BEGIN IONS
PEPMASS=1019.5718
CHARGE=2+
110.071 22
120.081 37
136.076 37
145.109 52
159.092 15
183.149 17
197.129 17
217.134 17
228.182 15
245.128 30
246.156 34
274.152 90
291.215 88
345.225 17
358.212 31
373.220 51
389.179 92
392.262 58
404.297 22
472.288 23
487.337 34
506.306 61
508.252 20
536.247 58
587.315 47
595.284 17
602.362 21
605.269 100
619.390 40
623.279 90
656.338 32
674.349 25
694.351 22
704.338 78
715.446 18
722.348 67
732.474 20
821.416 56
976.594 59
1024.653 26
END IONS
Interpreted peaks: [(291.215, "y1 +K[iTRAQ4plex]"), (392.262, "y2 +T"), (506.306, "y3 +N"), (619.390, "y4 +L"), (732.474, "y5 +L"), (976.594, "y7 +PF"), (274.152, "b1 +[iTRAQ4plex]-E"), (389.179, "b2 +D"), (536.247, "b3 +F"), (623.279, "b4 +S"), (722.348, "b5 +V"), (821.416, "b6 +V"), (602.362, "y4-NH3"), (715.446, "y5-NH3"), (605.269, "b4-H2O"), (704.338, "b5-H2O"), (246.156, "a1"), (508.252, "a3"), (595.284, "a4"), (694.351, "a5"), (217.134, "int. PF-CO"), (245.128, "int. PF"), (358.212, "int. PFL"), (120.081, "F immonium"), (145.109, "intact tag")]
Candidate: [iTRAQ4plex]-EDFSVVLQPFLLNTK[iTRAQ4plex] (confidence 99%)
Mods: an iTRAQ 4-plex tag on the N-terminus and an iTRAQ 4-plex tag on K15 | Molecular formula: C90[13C]6H152N20[15N]2O26 | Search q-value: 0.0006 | Protein: Phospholipase B1, membrane-associated (Plb1, Q3TTY0) | Residues: 972-986 | Taxon: Mus musculus | Observed mass: 2037.129 Da | Order taken from the database: L7-Q8, P9-F10

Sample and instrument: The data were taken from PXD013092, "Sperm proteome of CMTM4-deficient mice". The biological source of the sample is Mus musculus. Recorded for this sample: material: sperm; itraq mix: Cmtm4 knockout and wild type. The peptides result from digestion with trypsin. Instrument of acquisition: Q Exactive.